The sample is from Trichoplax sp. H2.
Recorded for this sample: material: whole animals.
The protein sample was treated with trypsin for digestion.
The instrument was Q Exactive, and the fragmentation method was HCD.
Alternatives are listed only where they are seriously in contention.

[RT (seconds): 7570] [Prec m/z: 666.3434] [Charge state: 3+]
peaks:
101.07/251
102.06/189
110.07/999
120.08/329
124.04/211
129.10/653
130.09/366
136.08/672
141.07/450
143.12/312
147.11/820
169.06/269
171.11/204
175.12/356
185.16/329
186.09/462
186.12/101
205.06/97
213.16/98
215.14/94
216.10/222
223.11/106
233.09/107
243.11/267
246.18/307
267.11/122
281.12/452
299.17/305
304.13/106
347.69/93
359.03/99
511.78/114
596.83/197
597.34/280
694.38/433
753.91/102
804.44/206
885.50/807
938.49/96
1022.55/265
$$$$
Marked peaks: 102.06 Imm-E, 110.07 Imm-H, 129.10 y1-H2O, 130.09 y1-NH3, 143.12 int GI-CO, 147.11 y1, 169.06 b2-NH3, 171.11 int GI, 185.16 int IV-CO, 186.09 b2, 205.06 int GM(ox), 213.16 int IV, 216.10 int TN, 243.11 b3, 246.18 y2, 511.78 y9^2+, 596.83 y11^2+, 597.34 y11^2+ 13C, 694.38 y13-H2O^2+, 753.91 y14^2+, 804.44 y15^2+, 885.50 y8, 1022.55 y9
Call: ANGM(ox)TTNVGIHPSNVEIVK
Confidence: 0.99
Error: +1.8 ppm; Cleavages seen: 9 of 18; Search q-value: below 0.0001; Protein match: KOW domain-containing protein (TRIADDRAFT_63355, B3S343); Protein positions: 90-108; Neutral mass: 1996.008 Da